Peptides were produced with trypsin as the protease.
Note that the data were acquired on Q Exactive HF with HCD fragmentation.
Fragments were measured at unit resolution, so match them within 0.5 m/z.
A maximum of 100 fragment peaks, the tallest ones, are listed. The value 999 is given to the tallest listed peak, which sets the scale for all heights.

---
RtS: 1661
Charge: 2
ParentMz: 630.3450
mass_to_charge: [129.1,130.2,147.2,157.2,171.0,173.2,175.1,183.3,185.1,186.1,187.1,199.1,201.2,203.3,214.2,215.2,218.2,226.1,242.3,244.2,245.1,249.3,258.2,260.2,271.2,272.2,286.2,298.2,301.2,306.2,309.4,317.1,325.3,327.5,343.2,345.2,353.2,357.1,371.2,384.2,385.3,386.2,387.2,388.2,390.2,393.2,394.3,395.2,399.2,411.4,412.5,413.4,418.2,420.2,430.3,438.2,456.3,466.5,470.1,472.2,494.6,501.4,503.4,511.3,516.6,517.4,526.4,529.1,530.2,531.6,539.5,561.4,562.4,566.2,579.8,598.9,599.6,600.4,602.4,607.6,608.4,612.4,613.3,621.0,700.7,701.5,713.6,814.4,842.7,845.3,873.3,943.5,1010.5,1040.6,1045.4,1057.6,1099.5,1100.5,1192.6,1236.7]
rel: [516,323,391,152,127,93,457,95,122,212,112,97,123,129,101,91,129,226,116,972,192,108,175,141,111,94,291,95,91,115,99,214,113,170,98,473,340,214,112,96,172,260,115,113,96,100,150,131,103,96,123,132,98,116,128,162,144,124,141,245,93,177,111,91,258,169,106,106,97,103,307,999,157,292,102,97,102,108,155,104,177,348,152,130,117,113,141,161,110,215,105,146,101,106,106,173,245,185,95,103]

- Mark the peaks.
  m/z 147.2: y1+ +K
m/z 244.2: y2+ +P
m/z 472.2: y4+ +DL
m/z 600.4: y5+ +K
m/z 713.6: y6+ +L
m/z 943.5: y8+ +TE
m/z 1057.6: y9+ +N
m/z 317.1: b3+ +TTN
m/z 418.2: b4+ +T
m/z 129.1: y1-H2O+
m/z 226.1: y2-H2O+
m/z 185.1: b2-H2O+
m/z 175.1: a2+
m/z 390.2: a4+

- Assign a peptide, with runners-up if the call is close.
  TTNTELKDLPK (prob. 99%)

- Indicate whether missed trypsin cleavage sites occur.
  The peptide has 1, after K7.

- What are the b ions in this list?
  b3 and b4.

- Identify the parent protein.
  Twinfilin-1 (TWF1, Q12792), residues 217 to 227.

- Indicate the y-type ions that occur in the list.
  y1, y2, y4, y5, y6, y8 and y9.